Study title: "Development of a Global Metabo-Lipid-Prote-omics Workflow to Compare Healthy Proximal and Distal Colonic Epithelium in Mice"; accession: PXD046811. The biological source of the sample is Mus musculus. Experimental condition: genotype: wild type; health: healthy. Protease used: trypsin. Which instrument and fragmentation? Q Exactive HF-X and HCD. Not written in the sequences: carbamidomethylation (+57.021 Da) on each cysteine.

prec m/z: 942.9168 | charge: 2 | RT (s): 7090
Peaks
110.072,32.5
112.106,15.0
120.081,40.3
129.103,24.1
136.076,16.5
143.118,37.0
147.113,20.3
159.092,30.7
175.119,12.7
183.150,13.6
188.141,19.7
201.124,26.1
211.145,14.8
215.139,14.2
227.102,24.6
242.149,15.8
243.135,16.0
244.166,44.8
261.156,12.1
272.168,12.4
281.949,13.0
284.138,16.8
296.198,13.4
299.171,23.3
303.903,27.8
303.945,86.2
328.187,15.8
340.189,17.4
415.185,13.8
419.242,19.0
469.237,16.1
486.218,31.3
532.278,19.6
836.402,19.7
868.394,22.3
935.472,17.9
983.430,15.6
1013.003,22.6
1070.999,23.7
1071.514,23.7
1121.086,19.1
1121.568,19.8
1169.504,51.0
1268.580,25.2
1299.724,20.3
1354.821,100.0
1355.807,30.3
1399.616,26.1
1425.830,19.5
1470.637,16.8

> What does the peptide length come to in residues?
The peptide has 15 residues.

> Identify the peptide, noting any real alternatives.
MPWAMVWDFSEAVCR
Estimated confidence: confident, 99%
Lower-ranked matches: nothing close

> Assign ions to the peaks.
175.119: y1, 868.394: y7, 983.430: y8, 1169.504: y9, 1268.580: y10, 1399.616: y11, 1470.637: y12, 415.185: b3, 486.218: b4, 120.081: immonium F, 159.092: immonium W

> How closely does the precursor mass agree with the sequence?
Theoretical m/z = 942.9151, thus error = +1.8 ppm.

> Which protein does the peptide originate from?
Interferon regulatory factor 2-binding protein 1 (Irf2bp1, Q8R3Y8), residues 20 to 34.

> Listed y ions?
y1, y7, y8, y9, y10, y11 and y12.

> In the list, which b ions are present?
b3 and b4.